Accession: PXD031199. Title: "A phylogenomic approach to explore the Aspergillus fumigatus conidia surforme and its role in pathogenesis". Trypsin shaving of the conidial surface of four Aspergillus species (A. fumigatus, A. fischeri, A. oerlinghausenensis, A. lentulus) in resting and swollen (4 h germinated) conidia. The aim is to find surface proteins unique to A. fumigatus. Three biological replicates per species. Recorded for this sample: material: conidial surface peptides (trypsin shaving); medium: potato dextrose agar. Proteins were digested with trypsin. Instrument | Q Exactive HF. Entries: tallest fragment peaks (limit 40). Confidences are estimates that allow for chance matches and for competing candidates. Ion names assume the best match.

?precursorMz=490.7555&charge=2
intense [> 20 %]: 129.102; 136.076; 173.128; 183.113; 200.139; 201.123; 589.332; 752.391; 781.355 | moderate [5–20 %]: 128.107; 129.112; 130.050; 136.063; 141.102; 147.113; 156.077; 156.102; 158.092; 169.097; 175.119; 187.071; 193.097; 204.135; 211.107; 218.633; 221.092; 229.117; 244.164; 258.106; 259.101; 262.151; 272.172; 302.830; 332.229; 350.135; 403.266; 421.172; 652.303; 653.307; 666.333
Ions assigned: 147.11 is y1; 204.14 is y2; 332.23 is y3; 403.27 is y4; 589.33 is y6; 752.39 is y7; 229.12 is b2; 129.10 is y1-H2O; 211.11 is b2-H2O; 201.12 is a2; 187.07 is internal GE; 193.10 is internal YG-CO; 200.14 is internal AK; 221.09 is internal YG; 350.14 is internal YGE; 421.17 is internal YGEA; 136.08 is immonium Y
Sequence: EVYGEAKGK, probability 99%
Formula: C43H69N11O15; Monoisotopic mass: 979.4975 Da; Precursor mass error: -1.0 ppm; Precursor neutral mass: 979.496 Da